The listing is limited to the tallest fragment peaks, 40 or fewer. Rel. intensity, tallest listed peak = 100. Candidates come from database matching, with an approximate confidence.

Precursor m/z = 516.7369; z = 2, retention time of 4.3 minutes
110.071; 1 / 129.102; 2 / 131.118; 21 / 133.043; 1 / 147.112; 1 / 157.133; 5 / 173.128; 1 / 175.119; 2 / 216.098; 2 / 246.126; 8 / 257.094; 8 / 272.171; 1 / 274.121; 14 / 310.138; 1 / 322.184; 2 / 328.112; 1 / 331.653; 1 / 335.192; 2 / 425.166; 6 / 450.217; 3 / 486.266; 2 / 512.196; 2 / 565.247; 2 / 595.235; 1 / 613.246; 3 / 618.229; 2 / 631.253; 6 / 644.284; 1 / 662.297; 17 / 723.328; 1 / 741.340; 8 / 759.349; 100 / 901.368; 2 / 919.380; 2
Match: LC[Carbamidomethyl]PPDDSTK
Confidence: 99%
Modifications: carbamidomethylation on C2
Formula: C42H69N11O17S
Calculated mass: 1031.4594 Da
Intensity explained: 76%
Order not fixed by the main ion series: S7-T8
Ion assignments: y1-H2O (129.10); Imm-C(cam) (133.04); y1 (147.11); a2 (246.13); b2 (274.12); int(PPD) (310.14); int(PDD) (328.11); y6++ (331.65); y3 (335.19); int(PPDD) (425.17); y4 (450.22); int(PPDDS) (512.20); y5 (565.25); int(PPDDST) (613.25); y6-H2O (644.28); y6 (662.30); y7-H2O (741.34); y7 (759.35); y8-H2O (901.37); y8 (919.38)

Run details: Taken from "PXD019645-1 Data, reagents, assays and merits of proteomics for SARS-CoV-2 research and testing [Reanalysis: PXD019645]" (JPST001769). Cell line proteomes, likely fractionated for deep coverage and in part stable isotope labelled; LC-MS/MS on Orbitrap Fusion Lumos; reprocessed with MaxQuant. The protein sample was treated with trypsin for digestion. Analysis was carried out on Orbitrap Fusion Lumos.